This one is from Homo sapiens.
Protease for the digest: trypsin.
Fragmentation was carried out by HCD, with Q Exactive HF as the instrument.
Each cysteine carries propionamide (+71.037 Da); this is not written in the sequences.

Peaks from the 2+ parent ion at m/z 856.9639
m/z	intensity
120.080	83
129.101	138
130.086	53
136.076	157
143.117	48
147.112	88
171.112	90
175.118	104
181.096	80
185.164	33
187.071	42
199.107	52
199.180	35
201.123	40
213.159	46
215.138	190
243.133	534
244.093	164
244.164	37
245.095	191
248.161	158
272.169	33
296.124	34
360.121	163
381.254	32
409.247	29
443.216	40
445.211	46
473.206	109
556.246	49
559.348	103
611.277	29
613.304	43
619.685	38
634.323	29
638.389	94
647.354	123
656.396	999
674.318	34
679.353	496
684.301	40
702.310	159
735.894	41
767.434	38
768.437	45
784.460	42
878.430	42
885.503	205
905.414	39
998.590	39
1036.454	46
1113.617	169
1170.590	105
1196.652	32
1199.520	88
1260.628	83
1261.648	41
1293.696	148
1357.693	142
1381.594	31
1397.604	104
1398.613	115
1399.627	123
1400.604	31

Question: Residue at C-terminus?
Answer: Lysine, i.e. K.

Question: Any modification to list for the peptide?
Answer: Yes. The peptide carries the following: oxidation on M5.

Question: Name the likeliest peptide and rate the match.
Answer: IEIPM(ox)DLTQPPTITK
Estimated confidence: very strong

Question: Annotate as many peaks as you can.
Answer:
147.112 → y(1)
248.161 → y(2)
559.348 → y(5)
656.396 → y(6)
784.460 → y(7)
885.503 → y(8)
998.590 → y(9)
1113.617 → y(10)
1260.628 → y(11)
1357.693 → y(12)
679.353 → y(12)²⁺
735.894 → y(13)²⁺
243.133 → b(2)
129.101 → y(1)-H2O
130.086 → y(1)-NH3
638.389 → y(6)-H2O
767.434 → y(7)-NH3
1196.652 → y(11)-CH4SO
1293.696 → y(12)-CH4SO
647.354 → y(12)-CH4SO²⁺
215.138 → a(2)
171.112 → internal PT-CO
181.096 → internal PT-H2O
199.107 → internal PT
245.095 → internal PM(ox)
360.121 → internal PM(ox)D
473.206 → internal IPM(ox)D
702.310 → internal PM(ox)DLTQ